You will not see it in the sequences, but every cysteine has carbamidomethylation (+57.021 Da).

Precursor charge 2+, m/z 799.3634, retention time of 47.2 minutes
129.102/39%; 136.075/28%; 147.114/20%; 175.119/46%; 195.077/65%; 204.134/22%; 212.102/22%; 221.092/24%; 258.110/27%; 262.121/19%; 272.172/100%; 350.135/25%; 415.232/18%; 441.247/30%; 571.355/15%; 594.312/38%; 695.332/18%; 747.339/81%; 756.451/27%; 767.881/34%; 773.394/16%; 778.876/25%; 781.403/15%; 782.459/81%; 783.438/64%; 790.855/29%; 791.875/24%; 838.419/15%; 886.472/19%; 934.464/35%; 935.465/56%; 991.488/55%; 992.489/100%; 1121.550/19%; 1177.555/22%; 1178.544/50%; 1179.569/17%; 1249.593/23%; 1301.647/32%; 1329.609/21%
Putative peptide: YGEAGEGPGWGGAHPR - very strong
Elemental formula: C70H96N22O22
Calculated monoisotopic mass: 1596.7070 Da
Error: +3.3 ppm
Bond coverage: 8 of 15
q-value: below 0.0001
Protein match: Valine--tRNA ligase (VARS1, P26640)
Position in protein: 24-39
Organism: Homo sapiens
Residues the ladder does not order: Y1-G2, G5-E6, P8-W10, G11-H14
Peak identities:
129.102/39% "unknown"; 136.075/28% "imm Y"; 147.114/20% "unknown"; 175.119/46% "y1"; 195.077/65% "unknown"; 204.134/22% "unknown"; 212.102/22% "int GPG"; 221.092/24% "b2"; 258.110/27% "int GEA"; 262.121/19% "unknown"; 272.172/100% "y2"; 350.135/25% "b3"; 415.232/18% "unknown"; 441.247/30% "unknown"; 571.355/15% "unknown"; 594.312/38% "y6"; 695.332/18% "unknown"; 747.339/81% "unknown"; 756.451/27% "unknown"; 767.881/34% "unknown"; 773.394/16% "unknown"; 778.876/25% "unknown"; 781.403/15% "unknown"; 782.459/81% "unknown"; 783.438/64% "unknown"; 790.855/29% "parent-NH3++"; 791.875/24% "unknown"; 838.419/15% "unknown"; 886.472/19% "unknown"; 934.464/35% "y9"; 935.465/56% "unknown"; 991.488/55% "y10"; 992.489/100% "unknown"; 1121.550/19% "unknown"; 1177.555/22% "y12"; 1178.544/50% "unknown"; 1179.569/17% "unknown"; 1249.593/23% "unknown"; 1301.647/32% "unknown"; 1329.609/21% "unknown"

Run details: Sampled organism(s): Homo sapiens. Conditions of this sample: material: anti-Flag immunoprecipitate from whole-cell lysate; extract: Flag affinity pull-down, SDS-PAGE gel bands. Digestion enzyme: trypsin. Mass spectrometer Q Exactive HF, fragmentation HCD.